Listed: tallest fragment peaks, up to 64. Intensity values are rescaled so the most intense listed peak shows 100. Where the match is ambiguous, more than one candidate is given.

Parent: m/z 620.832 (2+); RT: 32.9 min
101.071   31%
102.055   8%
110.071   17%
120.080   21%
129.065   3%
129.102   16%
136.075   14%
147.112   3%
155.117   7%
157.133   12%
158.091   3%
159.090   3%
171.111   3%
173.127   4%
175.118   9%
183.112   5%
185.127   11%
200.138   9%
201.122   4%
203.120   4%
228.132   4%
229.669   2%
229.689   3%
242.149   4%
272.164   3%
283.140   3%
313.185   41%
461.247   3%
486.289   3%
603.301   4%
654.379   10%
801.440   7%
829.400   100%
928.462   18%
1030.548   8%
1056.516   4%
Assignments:
  175.118 y1
  603.301 y5
  829.400 y7
  928.462 y8
  1056.516 y9
  185.127 b2
  313.185 b3
  158.091 y1-NH3
  157.133 a2
  200.138 int(QV-CO)
  228.132 int(QV)
  242.149 int(LQ)
  101.071 imm Q
  102.055 imm E
Sequences that fit:
#1 ALQVPELEGER	99%
Modifications: none
Chemical formula: C53H89N15O19
Calculated mass: 1239.6459 Da
Matched intensity: 64%
Cleavages seen: 5 of 10
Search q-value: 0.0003
Organism: Vibrio cholerae
Observed mass: 1239.649 Da

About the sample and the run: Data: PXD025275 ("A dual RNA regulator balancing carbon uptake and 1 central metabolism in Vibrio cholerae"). Derived from Vibrio cholerae O1 biovar El Tor str. N16961. Experimental condition: material: cell lysate immunoprecipitate; genotype: wild type with empty vector control; treatment: anti-FLAG pull-down; medium: LB; time: mid-log phase. Digestion enzyme: trypsin. Mass spectrometer: Q Exactive Plus. Fragmentation method: HCD.